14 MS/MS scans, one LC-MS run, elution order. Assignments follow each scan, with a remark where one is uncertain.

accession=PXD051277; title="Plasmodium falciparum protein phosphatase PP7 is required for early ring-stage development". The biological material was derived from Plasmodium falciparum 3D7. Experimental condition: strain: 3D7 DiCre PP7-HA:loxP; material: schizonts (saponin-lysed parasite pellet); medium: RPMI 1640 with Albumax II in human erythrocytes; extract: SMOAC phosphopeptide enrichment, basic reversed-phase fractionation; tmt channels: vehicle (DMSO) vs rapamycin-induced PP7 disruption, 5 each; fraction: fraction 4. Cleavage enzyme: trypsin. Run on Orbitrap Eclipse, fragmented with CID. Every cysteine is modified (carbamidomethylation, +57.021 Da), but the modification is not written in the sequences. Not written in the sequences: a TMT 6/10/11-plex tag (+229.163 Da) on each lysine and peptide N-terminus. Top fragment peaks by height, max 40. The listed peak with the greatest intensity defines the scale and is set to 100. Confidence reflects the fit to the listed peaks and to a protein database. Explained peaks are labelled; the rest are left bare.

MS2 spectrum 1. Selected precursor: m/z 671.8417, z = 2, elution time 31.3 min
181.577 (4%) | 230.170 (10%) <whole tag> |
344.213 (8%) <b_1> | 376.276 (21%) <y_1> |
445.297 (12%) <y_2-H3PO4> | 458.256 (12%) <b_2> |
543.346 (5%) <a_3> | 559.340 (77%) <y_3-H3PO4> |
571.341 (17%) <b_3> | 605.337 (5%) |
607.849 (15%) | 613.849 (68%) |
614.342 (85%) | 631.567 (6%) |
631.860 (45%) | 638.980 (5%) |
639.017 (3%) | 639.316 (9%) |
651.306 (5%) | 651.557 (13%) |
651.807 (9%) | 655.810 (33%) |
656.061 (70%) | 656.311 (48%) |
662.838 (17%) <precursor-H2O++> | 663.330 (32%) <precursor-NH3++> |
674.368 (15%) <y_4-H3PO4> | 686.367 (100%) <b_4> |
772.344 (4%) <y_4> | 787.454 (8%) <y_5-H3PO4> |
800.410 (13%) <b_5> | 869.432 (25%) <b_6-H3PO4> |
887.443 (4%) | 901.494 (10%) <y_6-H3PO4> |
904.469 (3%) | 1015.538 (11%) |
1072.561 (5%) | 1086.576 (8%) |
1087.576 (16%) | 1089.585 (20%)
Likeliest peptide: NNIDNS(ph)K (confidence 0.99)
Calculated mass: 1341.6695 Da
Mass error: -0.5 ppm
Backbone bonds with an ion: 6 of 6
Order taken from the database: none

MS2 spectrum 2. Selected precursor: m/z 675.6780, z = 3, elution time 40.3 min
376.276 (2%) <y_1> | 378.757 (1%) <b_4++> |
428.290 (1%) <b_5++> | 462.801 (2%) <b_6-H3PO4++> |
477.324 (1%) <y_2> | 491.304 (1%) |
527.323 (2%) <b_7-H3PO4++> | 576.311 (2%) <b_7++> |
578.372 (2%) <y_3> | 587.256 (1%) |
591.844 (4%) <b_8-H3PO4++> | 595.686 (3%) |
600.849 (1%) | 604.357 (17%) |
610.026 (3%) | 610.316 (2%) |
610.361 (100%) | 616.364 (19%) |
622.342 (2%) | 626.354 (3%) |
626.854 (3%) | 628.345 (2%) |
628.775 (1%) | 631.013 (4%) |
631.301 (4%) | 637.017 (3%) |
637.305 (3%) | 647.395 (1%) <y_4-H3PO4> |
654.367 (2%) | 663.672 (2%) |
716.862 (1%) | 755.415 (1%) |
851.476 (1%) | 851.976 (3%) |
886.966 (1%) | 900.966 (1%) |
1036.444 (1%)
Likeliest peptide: RITRVS(ph)EES(ph)TTK (confidence 0.85)
Calculated mass: 2024.0110 Da
Mass error: +0.6 ppm
Backbone bonds with an ion: 6 of 11
Order taken from the database: R1-R4, S6-E7, E8-S9

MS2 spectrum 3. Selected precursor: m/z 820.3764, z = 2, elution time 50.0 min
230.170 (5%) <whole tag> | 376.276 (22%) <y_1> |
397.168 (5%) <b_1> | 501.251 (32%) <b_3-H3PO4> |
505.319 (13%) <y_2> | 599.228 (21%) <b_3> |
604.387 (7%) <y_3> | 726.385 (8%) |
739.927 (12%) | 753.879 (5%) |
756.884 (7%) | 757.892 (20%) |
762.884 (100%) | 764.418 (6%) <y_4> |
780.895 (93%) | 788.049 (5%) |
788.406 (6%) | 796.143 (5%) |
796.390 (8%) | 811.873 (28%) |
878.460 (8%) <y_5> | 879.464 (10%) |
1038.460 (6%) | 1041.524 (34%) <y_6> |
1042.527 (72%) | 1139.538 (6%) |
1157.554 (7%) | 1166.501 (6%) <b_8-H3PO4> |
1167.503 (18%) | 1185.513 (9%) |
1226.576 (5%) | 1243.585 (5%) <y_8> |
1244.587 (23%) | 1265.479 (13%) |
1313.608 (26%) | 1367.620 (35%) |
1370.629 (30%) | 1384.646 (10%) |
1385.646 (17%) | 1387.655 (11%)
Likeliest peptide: S(ph)SDYNCVEK (confidence 0.98)
Calculated mass: 1638.7366 Da
Mass error: +1.0 ppm
Backbone bonds with an ion: 7 of 8
Order taken from the database: S2-D3

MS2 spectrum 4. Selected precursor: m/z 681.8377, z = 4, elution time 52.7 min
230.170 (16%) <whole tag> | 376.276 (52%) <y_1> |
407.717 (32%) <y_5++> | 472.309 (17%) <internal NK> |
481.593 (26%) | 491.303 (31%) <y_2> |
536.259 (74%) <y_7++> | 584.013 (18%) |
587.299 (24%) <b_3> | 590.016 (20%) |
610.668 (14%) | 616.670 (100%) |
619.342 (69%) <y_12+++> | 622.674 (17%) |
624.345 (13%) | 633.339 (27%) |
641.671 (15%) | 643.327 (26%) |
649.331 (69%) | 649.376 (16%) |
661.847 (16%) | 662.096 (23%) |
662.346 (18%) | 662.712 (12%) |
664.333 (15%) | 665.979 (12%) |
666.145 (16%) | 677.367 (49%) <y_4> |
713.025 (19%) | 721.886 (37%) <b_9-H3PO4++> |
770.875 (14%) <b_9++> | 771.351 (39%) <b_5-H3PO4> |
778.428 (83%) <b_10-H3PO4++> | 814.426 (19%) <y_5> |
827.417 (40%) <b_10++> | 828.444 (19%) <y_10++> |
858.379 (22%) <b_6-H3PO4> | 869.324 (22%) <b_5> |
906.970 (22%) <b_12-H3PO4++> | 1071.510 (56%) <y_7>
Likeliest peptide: QNDS(ph)DSINKIPCHGEDK (confidence 0.95); or QNDSDS(ph)INKIPCHGEDK (confidence 0.05)
Calculated mass: 2723.3194 Da
Mass error: +0.8 ppm
Backbone bonds with an ion: 9 of 16
Order taken from the database: Q1-D3, S4-D5, S6-I7, N8-K9, P11-C12, G14-E15

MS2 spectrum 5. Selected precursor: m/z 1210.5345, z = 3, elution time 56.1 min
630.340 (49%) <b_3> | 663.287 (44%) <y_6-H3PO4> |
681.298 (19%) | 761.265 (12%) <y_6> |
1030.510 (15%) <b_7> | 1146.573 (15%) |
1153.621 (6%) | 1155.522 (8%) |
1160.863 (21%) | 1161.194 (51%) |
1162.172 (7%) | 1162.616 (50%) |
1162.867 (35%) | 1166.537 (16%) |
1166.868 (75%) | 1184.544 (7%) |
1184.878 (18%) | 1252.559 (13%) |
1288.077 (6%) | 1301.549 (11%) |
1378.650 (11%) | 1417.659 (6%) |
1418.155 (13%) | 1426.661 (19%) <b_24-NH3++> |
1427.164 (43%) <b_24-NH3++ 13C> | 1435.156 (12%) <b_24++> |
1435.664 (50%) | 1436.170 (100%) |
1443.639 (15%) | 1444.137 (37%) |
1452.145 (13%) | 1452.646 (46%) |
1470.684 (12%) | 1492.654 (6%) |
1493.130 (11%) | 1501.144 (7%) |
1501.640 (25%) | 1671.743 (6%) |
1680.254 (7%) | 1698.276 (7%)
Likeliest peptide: REDNNTAPYNSGVNLSSSSNFRNDSSS(ph)NMR (confidence 0.20); or REDNNTAPYNSGVNLSSSSNFRNDSS(ph)SNMR (confidence 0.20); or REDNNTAPYNSGVNLSSSSNFRNDS(ph)SSNMR (confidence 0.10)

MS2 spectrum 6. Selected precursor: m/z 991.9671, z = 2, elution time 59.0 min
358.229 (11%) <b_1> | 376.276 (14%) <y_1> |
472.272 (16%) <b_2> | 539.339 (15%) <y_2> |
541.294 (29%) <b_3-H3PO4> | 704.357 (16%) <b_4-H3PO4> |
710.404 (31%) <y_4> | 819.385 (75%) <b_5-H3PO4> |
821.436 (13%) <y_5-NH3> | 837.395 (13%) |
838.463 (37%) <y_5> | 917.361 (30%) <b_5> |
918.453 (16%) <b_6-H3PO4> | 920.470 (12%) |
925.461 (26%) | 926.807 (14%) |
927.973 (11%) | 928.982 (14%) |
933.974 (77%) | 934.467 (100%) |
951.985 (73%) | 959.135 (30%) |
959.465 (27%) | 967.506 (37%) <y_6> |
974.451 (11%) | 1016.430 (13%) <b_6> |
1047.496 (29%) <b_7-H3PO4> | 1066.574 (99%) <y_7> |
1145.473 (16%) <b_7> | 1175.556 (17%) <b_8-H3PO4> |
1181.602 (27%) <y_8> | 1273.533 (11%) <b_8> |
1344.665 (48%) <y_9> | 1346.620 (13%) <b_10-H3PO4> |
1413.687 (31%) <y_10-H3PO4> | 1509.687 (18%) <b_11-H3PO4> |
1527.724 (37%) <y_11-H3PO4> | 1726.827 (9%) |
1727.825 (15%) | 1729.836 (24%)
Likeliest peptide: QNS(ph)YDVEQGNYK (confidence 0.99)
Calculated mass: 1981.9188 Da
Mass error: +0.4 ppm
Backbone bonds with an ion: 10 of 11
Order taken from the database: G9-N10

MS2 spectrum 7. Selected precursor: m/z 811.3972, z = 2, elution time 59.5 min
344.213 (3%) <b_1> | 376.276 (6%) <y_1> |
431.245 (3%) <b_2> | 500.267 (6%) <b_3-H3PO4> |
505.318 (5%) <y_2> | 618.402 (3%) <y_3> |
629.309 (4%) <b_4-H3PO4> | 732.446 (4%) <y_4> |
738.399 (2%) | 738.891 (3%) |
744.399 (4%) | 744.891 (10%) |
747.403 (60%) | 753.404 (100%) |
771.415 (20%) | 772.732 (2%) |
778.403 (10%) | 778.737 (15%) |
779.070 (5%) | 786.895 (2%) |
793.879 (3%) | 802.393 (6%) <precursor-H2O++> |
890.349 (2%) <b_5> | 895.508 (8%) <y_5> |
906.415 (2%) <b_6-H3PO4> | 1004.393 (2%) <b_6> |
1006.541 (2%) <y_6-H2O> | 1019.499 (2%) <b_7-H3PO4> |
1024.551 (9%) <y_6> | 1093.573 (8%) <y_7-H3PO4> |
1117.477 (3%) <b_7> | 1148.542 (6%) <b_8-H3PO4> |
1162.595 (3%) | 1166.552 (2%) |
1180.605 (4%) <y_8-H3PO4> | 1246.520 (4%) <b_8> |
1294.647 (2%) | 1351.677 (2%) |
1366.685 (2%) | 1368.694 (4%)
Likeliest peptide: NSS(ph)EYNIEK (confidence 0.99)
Calculated mass: 1620.7802 Da
Mass error: -0.2 ppm
Backbone bonds with an ion: 8 of 8
Order taken from the database: none

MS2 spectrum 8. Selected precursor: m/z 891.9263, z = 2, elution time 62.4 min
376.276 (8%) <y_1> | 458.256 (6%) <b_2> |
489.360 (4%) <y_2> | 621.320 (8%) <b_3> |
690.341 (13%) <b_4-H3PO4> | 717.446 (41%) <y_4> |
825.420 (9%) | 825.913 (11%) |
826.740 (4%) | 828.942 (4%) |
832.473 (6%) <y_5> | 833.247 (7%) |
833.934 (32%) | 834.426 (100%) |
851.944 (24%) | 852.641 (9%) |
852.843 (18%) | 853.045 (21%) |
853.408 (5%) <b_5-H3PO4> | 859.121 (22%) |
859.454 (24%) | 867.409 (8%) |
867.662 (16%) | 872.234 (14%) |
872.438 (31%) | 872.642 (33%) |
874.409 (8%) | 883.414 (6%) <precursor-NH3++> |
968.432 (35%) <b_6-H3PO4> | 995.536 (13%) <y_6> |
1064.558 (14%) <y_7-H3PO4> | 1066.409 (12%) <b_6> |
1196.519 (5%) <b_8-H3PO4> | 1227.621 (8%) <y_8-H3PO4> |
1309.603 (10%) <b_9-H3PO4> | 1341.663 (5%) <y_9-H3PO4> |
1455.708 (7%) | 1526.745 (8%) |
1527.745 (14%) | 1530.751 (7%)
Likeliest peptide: NNYS(ph)YDNNLK (confidence 0.99)
Calculated mass: 1781.8391 Da
Mass error: -0.6 ppm
Backbone bonds with an ion: 7 of 9
Order taken from the database: N1-N2

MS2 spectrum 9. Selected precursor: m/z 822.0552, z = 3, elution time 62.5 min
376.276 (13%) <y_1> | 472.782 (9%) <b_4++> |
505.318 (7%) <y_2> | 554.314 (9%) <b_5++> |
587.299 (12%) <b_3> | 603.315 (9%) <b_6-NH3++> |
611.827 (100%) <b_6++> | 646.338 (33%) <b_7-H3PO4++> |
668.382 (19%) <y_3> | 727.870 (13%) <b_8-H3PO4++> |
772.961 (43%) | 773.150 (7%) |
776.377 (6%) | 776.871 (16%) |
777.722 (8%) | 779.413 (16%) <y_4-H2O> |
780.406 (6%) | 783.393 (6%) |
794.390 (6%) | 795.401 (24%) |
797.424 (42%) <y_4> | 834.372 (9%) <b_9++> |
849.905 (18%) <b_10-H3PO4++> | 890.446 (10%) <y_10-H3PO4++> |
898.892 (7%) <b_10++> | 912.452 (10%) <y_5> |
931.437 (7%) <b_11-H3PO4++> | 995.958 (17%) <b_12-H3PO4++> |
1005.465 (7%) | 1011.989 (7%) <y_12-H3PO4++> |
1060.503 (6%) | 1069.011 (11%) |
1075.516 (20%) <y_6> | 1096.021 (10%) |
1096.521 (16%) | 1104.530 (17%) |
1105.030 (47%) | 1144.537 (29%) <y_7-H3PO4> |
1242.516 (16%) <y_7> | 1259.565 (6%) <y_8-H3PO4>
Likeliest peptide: NNEKYDS(ph)YDEYEK (confidence 0.99)
Calculated mass: 2463.1452 Da
Mass error: -0.6 ppm
Backbone bonds with an ion: 10 of 12
Order taken from the database: N1-E3

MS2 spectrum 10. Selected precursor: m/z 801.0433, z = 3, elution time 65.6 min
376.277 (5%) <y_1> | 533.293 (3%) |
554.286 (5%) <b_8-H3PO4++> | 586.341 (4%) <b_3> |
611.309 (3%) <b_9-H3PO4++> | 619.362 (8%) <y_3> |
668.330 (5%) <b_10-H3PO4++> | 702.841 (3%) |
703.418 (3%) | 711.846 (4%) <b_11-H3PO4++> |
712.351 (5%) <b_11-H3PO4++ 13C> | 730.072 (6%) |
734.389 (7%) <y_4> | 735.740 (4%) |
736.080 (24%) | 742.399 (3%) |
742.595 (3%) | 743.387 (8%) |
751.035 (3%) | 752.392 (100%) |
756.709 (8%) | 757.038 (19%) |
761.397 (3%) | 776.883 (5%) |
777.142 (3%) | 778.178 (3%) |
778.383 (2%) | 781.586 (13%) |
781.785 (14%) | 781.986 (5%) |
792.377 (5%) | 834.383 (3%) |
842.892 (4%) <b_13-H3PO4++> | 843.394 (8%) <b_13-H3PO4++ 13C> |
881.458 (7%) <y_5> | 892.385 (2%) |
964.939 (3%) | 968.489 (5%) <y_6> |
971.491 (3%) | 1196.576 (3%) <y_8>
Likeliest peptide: NIELS(ph)SHDNNSFDNEK (confidence 0.55); or NIELSS(ph)HDNNSFDNEK (confidence 0.45)

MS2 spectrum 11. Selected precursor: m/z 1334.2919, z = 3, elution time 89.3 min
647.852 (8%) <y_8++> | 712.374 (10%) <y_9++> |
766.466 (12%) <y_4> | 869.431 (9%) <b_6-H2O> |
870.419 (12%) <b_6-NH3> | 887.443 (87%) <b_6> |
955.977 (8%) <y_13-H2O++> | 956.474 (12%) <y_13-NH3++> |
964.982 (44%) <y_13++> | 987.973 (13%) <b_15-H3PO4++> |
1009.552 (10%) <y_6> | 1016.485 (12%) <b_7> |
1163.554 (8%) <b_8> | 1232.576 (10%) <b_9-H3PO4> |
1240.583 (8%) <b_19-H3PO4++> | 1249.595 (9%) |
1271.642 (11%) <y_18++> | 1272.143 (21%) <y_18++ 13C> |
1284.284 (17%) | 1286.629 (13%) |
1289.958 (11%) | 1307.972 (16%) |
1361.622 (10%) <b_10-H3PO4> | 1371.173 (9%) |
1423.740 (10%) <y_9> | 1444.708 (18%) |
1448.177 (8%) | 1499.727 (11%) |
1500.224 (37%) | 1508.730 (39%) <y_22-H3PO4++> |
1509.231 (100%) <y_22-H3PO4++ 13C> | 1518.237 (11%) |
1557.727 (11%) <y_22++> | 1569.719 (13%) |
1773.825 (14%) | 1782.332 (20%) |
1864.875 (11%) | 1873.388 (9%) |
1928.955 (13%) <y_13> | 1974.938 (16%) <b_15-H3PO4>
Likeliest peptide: NSNINDEFS(ph)ETQLRDNVYEERENEYINK (confidence 0.85)
Calculated mass: 3999.8529 Da
Mass error: +0.2 ppm
Backbone bonds with an ion: 9 of 27
Order taken from the database: N1-D6, S9-E10, T11-D15, N16-E19, R21-E22, N23-E24, Y25-K28

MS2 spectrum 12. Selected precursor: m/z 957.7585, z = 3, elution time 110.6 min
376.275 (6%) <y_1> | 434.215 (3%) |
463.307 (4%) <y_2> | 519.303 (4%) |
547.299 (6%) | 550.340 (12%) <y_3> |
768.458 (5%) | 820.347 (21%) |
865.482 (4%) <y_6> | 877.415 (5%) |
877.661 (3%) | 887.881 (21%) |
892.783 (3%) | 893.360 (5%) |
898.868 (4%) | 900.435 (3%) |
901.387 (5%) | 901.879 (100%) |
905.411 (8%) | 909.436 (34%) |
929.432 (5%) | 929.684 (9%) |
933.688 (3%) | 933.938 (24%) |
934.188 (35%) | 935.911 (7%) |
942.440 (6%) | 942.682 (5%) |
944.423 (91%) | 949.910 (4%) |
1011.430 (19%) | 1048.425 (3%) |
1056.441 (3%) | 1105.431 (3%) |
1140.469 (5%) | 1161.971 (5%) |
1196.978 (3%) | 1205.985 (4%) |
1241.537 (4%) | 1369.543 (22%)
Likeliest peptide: DNFEEDNFS(ph)QDNELSDISSK (confidence 0.55)

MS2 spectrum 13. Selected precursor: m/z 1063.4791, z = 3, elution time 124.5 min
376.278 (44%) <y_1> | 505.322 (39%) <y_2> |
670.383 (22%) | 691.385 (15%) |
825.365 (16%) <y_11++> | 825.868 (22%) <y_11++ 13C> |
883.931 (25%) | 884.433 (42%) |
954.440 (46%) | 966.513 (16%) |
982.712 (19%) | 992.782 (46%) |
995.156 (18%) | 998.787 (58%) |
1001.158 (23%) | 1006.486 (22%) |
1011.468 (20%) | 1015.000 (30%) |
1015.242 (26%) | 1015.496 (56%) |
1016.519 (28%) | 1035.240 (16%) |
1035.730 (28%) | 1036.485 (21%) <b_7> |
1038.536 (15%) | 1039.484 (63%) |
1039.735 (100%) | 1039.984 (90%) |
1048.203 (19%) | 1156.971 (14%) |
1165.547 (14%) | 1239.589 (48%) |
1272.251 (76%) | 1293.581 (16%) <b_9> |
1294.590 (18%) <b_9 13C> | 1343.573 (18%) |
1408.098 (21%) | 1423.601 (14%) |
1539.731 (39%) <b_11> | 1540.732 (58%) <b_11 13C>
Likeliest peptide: AYDENDVQEFVNLCSS(ph)TCEIEK (confidence 0.25); or AYDENDVQEFVNLCS(ph)STCEIEK (confidence 0.15); or AYDENDVQEFVNLCSST(ph)CEIEK (confidence 0.15)

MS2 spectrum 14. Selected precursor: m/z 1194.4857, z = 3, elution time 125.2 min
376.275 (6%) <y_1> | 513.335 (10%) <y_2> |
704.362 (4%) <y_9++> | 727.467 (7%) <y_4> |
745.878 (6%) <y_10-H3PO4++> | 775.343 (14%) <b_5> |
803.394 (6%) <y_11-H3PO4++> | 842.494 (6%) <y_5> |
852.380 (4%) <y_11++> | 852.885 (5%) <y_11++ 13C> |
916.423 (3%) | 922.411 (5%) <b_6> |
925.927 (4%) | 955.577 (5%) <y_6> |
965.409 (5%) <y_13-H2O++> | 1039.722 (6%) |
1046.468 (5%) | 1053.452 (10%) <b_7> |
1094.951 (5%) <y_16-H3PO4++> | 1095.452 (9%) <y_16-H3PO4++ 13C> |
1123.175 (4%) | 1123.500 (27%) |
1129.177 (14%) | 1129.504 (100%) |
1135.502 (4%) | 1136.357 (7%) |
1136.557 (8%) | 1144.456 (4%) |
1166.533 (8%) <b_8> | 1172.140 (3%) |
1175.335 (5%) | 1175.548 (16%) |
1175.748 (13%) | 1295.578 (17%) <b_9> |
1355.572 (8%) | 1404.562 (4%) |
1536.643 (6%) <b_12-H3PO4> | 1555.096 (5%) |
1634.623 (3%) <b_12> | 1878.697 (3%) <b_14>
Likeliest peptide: DNSNDFMLEGS(ph)DEDDT(ph)CYELDTLHK (confidence 0.99)
Calculated mass: 3580.4342 Da
Mass error: +0.3 ppm
Backbone bonds with an ion: 13 of 24
Order taken from the database: D1-D5, G10-D12, E13-D14, D15-T16, C17-E19, T22-L23